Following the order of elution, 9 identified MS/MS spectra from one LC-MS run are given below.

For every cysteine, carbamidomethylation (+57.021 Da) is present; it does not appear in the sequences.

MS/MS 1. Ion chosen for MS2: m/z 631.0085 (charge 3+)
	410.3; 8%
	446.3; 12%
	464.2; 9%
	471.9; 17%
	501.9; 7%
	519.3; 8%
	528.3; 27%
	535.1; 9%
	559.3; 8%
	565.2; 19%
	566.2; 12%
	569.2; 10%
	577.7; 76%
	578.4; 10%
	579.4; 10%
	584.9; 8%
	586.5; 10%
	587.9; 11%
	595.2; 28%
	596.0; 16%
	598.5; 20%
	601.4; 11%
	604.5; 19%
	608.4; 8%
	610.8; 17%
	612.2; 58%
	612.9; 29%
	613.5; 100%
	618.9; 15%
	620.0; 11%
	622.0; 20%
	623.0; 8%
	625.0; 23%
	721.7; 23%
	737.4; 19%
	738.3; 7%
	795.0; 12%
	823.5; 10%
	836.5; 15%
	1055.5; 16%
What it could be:
1. IRPIEFDAIVTADFGAR, fairly high
Share of listed intensity explained: 36%; Bonds covered: 7 of 16; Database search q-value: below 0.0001; Residues the ladder does not order: I1-A8, T11-A12, A16-R17
Assigned peaks: 565.2 y5 | 737.4 y7 | 836.5 y8 | 471.9 b8++ | 1055.5 b9 | 528.3 b9++ | 577.7 b10++ | 721.7 b13++ | 795.0 b14++ | 823.5 b15++ | 501.9 y10-H2O++ | 519.3 b9-H2O++ | 625.0 p-H2O+++

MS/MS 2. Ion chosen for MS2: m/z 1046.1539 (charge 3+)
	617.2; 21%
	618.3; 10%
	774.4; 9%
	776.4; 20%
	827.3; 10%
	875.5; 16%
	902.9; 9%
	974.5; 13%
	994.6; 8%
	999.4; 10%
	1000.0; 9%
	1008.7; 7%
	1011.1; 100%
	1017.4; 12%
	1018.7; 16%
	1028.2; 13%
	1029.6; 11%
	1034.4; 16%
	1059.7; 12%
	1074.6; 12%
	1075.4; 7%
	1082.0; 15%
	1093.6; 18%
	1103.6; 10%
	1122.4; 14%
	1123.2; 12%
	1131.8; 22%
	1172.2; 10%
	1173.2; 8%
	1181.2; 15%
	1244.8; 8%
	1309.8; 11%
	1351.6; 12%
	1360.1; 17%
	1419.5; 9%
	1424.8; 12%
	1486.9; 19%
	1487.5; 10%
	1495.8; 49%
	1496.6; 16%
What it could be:
1. EVTESMEENKLEQEQTQEVVQETEAAK, fairly high
Share of listed intensity explained: 42%; Bonds covered: 12 of 26; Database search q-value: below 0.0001; Protein match: 4-hydroxy-3-methylbut-2-enyl diphosphate reductase (ispH, A0AAC9W4U9); Residues the ladder does not order: E1-E12, E14-Q15, T16-Q17
Assigned peaks: 776.4 y7 | 875.5 y8 | 974.5 y9 | 1103.6 y10 | 1419.5 b12 | 774.4 b13++ | 902.9 b15++ | 1017.4 b17++ | 1082.0 b18++ | 1131.8 b19++ | 1181.2 b20++ | 1244.8 b21++ | 1309.8 b22++ | 1360.1 b23++ | 1424.8 b24++ | 1495.8 b26++ | 1008.7 b17-H2O++ | 1172.2 b20-H2O++

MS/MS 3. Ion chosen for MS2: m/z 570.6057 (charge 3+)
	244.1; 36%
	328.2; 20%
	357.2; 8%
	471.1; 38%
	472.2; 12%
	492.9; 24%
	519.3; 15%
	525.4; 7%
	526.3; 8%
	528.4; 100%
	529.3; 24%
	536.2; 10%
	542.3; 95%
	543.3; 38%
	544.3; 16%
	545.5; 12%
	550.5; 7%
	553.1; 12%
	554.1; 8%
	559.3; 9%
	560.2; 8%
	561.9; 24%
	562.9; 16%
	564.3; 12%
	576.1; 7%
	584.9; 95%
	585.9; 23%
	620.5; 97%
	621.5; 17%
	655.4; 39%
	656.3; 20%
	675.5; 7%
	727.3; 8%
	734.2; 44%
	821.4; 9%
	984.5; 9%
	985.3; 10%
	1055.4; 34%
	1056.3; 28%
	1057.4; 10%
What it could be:
1. FTQEEADYAIANLPQ, high
Share of listed intensity explained: 74%; Bonds covered: 7 of 14; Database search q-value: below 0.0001; Residues the ladder does not order: F1-D7, P14-Q15
Assigned peaks: 244.1 y2 | 357.2 y3 | 471.1 y4 | 542.3 y5 | 655.4 y6 | 821.4 b7 | 984.5 b8 | 492.9 b8++ | 1055.4 b9 | 528.4 b9++ | 584.9 b10++ | 620.5 b11++ | 734.2 b13++ | 525.4 y5-NH3 | 519.3 b9-H2O++ | 472.2 y4 iso1 | 543.3 y5 iso1 | 656.3 y6 iso1 | 1056.3 b9 iso1

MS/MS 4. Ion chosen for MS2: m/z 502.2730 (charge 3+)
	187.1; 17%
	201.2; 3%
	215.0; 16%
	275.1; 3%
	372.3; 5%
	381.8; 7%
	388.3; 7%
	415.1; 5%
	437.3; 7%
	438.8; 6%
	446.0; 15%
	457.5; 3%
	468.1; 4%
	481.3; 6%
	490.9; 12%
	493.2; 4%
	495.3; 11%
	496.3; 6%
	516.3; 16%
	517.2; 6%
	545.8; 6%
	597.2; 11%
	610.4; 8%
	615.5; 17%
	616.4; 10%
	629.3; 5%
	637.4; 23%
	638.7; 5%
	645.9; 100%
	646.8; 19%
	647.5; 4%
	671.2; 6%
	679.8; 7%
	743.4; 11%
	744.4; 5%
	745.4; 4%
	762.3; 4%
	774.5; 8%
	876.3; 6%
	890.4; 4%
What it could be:
1. DVAESIFNIQLQK, high
Share of listed intensity explained: 67%; Bonds covered: 10 of 12; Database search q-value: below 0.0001; Protein match: Propanediol dehydratase (pduC, A0AAC9QSZ4); Residues the ladder does not order: D1-V2, S5-I6
Assigned peaks: 275.1 y2 | 388.3 y3 | 516.3 y4 | 629.3 y5 | 743.4 y6 | 372.3 y6++ | 890.4 y7 | 446.0 y7++ | 545.8 y9++ | 610.4 y10++ | 645.9 y11++ | 215.0 b2 | 415.1 b4 | 762.3 b7 | 381.8 b7++ | 876.3 b8 | 438.8 b8++ | 495.3 b9++ | 679.8 b12++ | 597.2 b6-H2O | 187.1 a2 | 517.2 y4 iso1 | 744.4 y6 iso1

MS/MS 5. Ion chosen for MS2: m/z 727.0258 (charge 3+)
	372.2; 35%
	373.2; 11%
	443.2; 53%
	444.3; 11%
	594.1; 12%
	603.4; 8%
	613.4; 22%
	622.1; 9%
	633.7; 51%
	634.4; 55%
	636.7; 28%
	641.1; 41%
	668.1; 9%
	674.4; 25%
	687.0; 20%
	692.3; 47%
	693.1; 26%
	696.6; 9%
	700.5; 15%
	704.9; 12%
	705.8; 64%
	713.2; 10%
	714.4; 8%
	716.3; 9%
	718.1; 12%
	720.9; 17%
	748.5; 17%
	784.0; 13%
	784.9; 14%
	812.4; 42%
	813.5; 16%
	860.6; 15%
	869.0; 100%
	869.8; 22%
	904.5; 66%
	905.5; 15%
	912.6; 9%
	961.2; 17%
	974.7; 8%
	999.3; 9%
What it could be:
1. CGEISIYLDESDLAGIAPQK, fairly high
Share of listed intensity explained: 51%; Bonds covered: 8 of 19; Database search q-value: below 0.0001; Protein match: Nucleic acid-binding protein (B2M23_09530, A0AAC9QUE9); Residues the ladder does not order: C1-I4, S5-S11, P18-K20
Assigned peaks: 372.2 y3 | 443.2 y4 | 613.4 y6 | 912.6 y9 | 860.6 y16++ | 634.4 b11++ | 692.3 b12++ | 748.5 b13++ | 784.0 b14++ | 812.4 b15++ | 869.0 b16++ | 904.5 b17++ | 373.2 y3 iso1 | 444.3 y4 iso1

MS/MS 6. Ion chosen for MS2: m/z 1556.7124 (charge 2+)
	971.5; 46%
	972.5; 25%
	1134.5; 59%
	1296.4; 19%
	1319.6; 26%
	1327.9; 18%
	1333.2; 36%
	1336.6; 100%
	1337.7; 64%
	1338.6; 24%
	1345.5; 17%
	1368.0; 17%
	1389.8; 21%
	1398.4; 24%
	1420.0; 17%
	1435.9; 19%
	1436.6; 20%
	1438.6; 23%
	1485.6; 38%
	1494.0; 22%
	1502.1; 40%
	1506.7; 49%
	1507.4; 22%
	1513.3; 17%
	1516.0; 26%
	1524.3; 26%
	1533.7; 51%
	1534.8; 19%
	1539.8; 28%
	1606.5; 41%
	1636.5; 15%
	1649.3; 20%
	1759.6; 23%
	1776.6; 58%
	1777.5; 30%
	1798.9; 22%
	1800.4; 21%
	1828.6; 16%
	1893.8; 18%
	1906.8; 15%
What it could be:
1. FVSADEDAQTSYYEAVSDYPLGEITVDK, fairly high
Share of listed intensity explained: 49%; Bonds covered: 6 of 27; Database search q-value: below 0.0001; Residues the ladder does not order: F1-Y12, Y13-E14, S17-D18, P20-K28
Assigned peaks: 971.5 y9 | 1134.5 y10 | 1336.6 y12 | 1435.9 y13 | 1506.7 y14 | 1798.9 y16 | 1606.5 b14 | 1776.6 b16 | 1319.6 y12-NH3 | 1296.4 b12-H2O | 1759.6 b16-NH3 | 972.5 y9 iso1 | 1337.7 y12 iso1 | 1777.5 b16 iso1

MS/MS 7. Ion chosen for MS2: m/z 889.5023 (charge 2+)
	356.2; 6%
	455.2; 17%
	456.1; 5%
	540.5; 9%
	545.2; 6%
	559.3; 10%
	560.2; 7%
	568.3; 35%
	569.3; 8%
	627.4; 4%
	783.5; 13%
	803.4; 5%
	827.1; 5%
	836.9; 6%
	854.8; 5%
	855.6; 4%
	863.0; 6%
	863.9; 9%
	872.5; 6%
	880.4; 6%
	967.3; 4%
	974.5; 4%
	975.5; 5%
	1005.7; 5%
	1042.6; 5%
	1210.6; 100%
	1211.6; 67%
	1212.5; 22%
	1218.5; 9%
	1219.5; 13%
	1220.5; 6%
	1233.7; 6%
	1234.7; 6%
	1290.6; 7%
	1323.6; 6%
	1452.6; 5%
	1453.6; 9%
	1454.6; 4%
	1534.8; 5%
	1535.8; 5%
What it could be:
1. VILEIPAGLVEVGEDPK, high
Share of listed intensity explained: 67%; Bonds covered: 9 of 16; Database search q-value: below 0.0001; Residues the ladder does not order: V1-I2, P6-L9, E11-V12, E14-D15, P16-K17
Assigned peaks: 545.2 y5 | 872.5 y8 | 1210.6 y12 | 1323.6 y13 | 1452.6 y14 | 783.5 y15++ | 455.2 b4 | 568.3 b5 | 1005.7 b10 | 1233.7 b12 | 1290.6 b13 | 1534.8 b15 | 627.4 y6-NH3 | 540.5 a5 | 880.4 p-H2O++ | 456.1 b4 iso1 | 569.3 b5 iso1 | 1211.6 y12 iso1 | 1535.8 b15 iso1

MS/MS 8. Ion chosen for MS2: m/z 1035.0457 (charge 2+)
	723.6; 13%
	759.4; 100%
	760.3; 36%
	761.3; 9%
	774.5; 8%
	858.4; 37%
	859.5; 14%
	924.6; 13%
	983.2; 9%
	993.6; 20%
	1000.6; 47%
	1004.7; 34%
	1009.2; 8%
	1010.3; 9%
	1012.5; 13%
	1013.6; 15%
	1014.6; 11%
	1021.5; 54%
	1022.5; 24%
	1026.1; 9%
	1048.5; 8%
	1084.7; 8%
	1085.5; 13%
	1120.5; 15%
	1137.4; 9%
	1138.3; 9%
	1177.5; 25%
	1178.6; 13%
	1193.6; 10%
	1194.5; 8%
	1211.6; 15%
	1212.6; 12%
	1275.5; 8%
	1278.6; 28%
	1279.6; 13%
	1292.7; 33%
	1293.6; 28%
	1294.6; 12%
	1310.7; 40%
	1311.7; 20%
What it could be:
1. TTIFNTLTGVYVPTEGDIK, fairly high
Share of listed intensity explained: 67%; Bonds covered: 6 of 18; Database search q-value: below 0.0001; Protein match: ABC transporter ATP-binding protein (B2M23_08755, A0AAC9QU35); Residues the ladder does not order: T1-L7, P13-K19
Assigned peaks: 759.4 y7 | 858.4 y8 | 1021.5 y9 | 1120.5 y10 | 1177.5 y11 | 1278.6 y12 | 1048.5 b10 | 1211.6 b11 | 1310.7 b12 | 774.5 b7-NH3 | 1193.6 b11-H2O | 1292.7 b12-H2O | 1026.1 p-H2O++ | 760.3 y7 iso1 | 859.5 y8 iso1 | 1022.5 y9 iso1 | 1178.6 y11 iso1 | 1212.6 b11 iso1 | 1279.6 y12 iso1 | 1293.6 b12-H2O iso1 | 1311.7 b12 iso1

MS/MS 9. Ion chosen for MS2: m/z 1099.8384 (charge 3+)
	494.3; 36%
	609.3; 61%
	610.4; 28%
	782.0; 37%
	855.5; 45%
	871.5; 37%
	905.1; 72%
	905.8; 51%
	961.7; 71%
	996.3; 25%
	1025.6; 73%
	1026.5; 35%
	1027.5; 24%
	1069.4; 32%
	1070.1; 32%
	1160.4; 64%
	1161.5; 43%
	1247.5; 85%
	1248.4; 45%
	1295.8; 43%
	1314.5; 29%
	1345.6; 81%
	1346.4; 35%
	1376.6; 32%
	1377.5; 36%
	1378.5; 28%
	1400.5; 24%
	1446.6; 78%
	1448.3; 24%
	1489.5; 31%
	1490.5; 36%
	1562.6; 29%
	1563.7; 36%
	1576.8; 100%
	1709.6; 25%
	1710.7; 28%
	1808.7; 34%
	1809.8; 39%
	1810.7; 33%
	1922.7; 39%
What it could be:
1. LPEIGGNACLGDSDYFVIESCEYVDSFLK, fairly high
Share of listed intensity explained: 70%; Bonds covered: 12 of 28; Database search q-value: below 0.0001; Protein match: UDP-N-acetylmuramate--L-alanine ligase (murC, A0ABT5UVH3); Residues the ladder does not order: L1-L10, G11-Y15, C21-E22, F27-K29
Assigned peaks: 494.3 y4 | 609.3 y5 | 871.5 y7 | 1160.4 y9 | 1247.5 y10 | 1376.6 y11 | 1489.5 y12 | 1025.6 b10 | 1562.6 b15 | 782.0 b15++ | 1709.6 b16 | 855.5 b16++ | 1808.7 b17 | 905.1 b17++ | 961.7 b18++ | 1069.4 b20++ | 1295.8 b23++ | 1345.6 b24++ | 1446.6 b26++ | 610.4 y5 iso1 | 1026.5 b10 iso1 | 1161.5 y9 iso1 | 1248.4 y10 iso1 | 1490.5 y12 iso1 | 1710.7 b16 iso1 | 1809.8 b17 iso1

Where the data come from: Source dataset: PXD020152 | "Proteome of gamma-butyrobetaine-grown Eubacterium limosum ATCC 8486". Species sampled: Eubacterium limosum. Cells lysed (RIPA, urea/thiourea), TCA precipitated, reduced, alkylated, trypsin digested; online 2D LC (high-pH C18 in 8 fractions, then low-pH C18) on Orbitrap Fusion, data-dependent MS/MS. The sample: strain: ATCC 8486; genome: CP019962.1; material: cells; treatment: gamma-butyrobetaine as growth substrate; dose: 50 mM; medium: defined anaerobic low salt medium. The protease here was trypsin. The mass spectrometer used for acquisition was Orbitrap Fusion. Fragments were measured at unit resolution, so match them within 0.5 m/z.